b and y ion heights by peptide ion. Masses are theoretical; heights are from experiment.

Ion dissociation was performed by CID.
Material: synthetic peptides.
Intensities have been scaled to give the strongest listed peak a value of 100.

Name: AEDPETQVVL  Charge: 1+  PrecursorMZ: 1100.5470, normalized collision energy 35
m/z: 316.114 intensity: 1 ion: b3
m/z: 330.239 intensity: 1 ion: y3
m/z: 413.167 intensity: 1 ion: b4
m/z: 458.297 intensity: 1 ion: y4
m/z: 542.209 intensity: 1 ion: b5
m/z: 559.345 intensity: 1 ion: y5
m/z: 643.257 intensity: 2 ion: b6
m/z: 688.388 intensity: 1 ion: y6
m/z: 771.316 intensity: 16 ion: b7
m/z: 785.440 intensity: 9 ion: y7
m/z: 870.384 intensity: 84 ion: b8
m/z: 900.467 intensity: 3 ion: y8
m/z: 969.452 intensity: 100 ion: b9
m/z: 1029.510 intensity: 1 ion: y9

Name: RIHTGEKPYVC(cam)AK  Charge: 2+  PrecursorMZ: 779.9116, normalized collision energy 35
m/z: 270.192 intensity: 5 ion: b2
m/z: 369.186 intensity: 1 ion: y6(2+)
m/z: 378.181 intensity: 38 ion: y3
m/z: 407.251 intensity: 8 ion: b3
m/z: 460.259 intensity: 1 ion: b8(2+)
m/z: 477.249 intensity: 19 ion: y4
m/z: 508.299 intensity: 5 ion: b4
m/z: 541.791 intensity: 3 ion: b9(2+)
m/z: 565.320 intensity: 7 ion: b5
m/z: 576.790 intensity: 6 ion: y10(2+)
m/z: 591.325 intensity: 18 ion: b10(2+)
m/z: 640.312 intensity: 2 ion: y5
m/z: 645.319 intensity: 1 ion: y11(2+)
m/z: 671.340 intensity: 32 ion: b11(2+)
m/z: 694.363 intensity: 60 ion: b6
m/z: 701.861 intensity: 6 ion: y12(2+)
m/z: 706.859 intensity: 68 ion: b12(2+)
m/z: 737.365 intensity: 88 ion: y6
m/z: 822.458 intensity: 100 ion: b7
m/z: 865.460 intensity: 25 ion: y7
m/z: 919.511 intensity: 1 ion: b8
m/z: 994.503 intensity: 1 ion: y8
m/z: 1051.524 intensity: 7 ion: y9
m/z: 1082.574 intensity: 24 ion: b9
m/z: 1152.572 intensity: 11 ion: y10
m/z: 1181.643 intensity: 65 ion: b10
m/z: 1289.631 intensity: 3 ion: y11
m/z: 1341.673 intensity: 1 ion: b11
m/z: 1402.715 intensity: 5 ion: y12
m/z: 1412.710 intensity: 5 ion: b12

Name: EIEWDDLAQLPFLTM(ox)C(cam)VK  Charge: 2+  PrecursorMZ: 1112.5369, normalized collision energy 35
m/z: 372.177 intensity: 1 ion: b3
m/z: 406.212 intensity: 1 ion: y3
m/z: 553.247 intensity: 2 ion: y4
m/z: 558.256 intensity: 1 ion: b4
m/z: 654.295 intensity: 7 ion: y5
m/z: 662.344 intensity: 1 ion: y11(2+)
m/z: 673.283 intensity: 1 ion: b5
m/z: 718.886 intensity: 1 ion: y12(2+)
m/z: 767.379 intensity: 5 ion: y6
m/z: 776.399 intensity: 1 ion: y13(2+)
m/z: 788.310 intensity: 2 ion: b6
m/z: 833.913 intensity: 1 ion: y14(2+)
m/z: 901.394 intensity: 7 ion: b7
m/z: 914.447 intensity: 2 ion: y7
m/z: 926.952 intensity: 2 ion: y15(2+)
m/z: 972.431 intensity: 11 ion: b8
m/z: 1011.500 intensity: 100 ion: y8
m/z: 1048.016 intensity: 1 ion: y17(2+)
m/z: 1100.490 intensity: 7 ion: b9
m/z: 1124.584 intensity: 24 ion: y9
m/z: 1213.573 intensity: 32 ion: b10
m/z: 1252.643 intensity: 14 ion: y10
m/z: 1310.626 intensity: 1 ion: b11
m/z: 1323.680 intensity: 11 ion: y11
m/z: 1436.764 intensity: 2 ion: y12
m/z: 1457.695 intensity: 2 ion: b12
m/z: 1551.791 intensity: 3 ion: y13
m/z: 1570.779 intensity: 4 ion: b13
m/z: 1666.818 intensity: 2 ion: y14
m/z: 1671.826 intensity: 2 ion: b14
m/z: 1818.862 intensity: 1 ion: b15
m/z: 1852.897 intensity: 1 ion: y15
m/z: 1978.892 intensity: 1 ion: b16
m/z: 1981.940 intensity: 1 ion: y16

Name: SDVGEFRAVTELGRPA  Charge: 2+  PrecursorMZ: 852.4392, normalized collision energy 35
m/z: 302.135 intensity: 1 ion: b3
m/z: 343.209 intensity: 1 ion: y3
m/z: 359.156 intensity: 1 ion: b4
m/z: 400.230 intensity: 1 ion: y4
m/z: 421.740 intensity: 1 ion: y8(2+)
m/z: 457.259 intensity: 1 ion: y9(2+)
m/z: 481.241 intensity: 1 ion: b9(2+)
m/z: 488.199 intensity: 1 ion: b5
m/z: 513.314 intensity: 5 ion: y5
m/z: 531.764 intensity: 1 ion: b10(2+)
m/z: 535.309 intensity: 1 ion: y10(2+)
m/z: 596.286 intensity: 1 ion: b11(2+)
m/z: 608.844 intensity: 14 ion: y11(2+)
m/z: 635.267 intensity: 1 ion: b6
m/z: 642.357 intensity: 1 ion: y6
m/z: 652.828 intensity: 1 ion: b12(2+)
m/z: 673.365 intensity: 1 ion: y12(2+)
m/z: 681.338 intensity: 1 ion: b13(2+)
m/z: 701.875 intensity: 1 ion: y13(2+)
m/z: 743.405 intensity: 3 ion: y7
m/z: 751.410 intensity: 100 ion: y14(2+)
m/z: 759.389 intensity: 16 ion: b14(2+)
m/z: 791.368 intensity: 2 ion: b7
m/z: 807.915 intensity: 1 ion: b15(2+)
m/z: 842.473 intensity: 1 ion: y8
m/z: 862.405 intensity: 1 ion: b8
m/z: 913.510 intensity: 4 ion: y9
m/z: 961.474 intensity: 1 ion: b9
m/z: 1062.521 intensity: 1 ion: b10
m/z: 1069.611 intensity: 1 ion: y10
m/z: 1191.564 intensity: 6 ion: b11
m/z: 1216.680 intensity: 1 ion: y11
m/z: 1304.648 intensity: 1 ion: b12
m/z: 1345.722 intensity: 1 ion: y12
m/z: 1361.670 intensity: 1 ion: b13
m/z: 1402.744 intensity: 1 ion: y13
m/z: 1501.812 intensity: 1 ion: y14
m/z: 1517.771 intensity: 1 ion: b14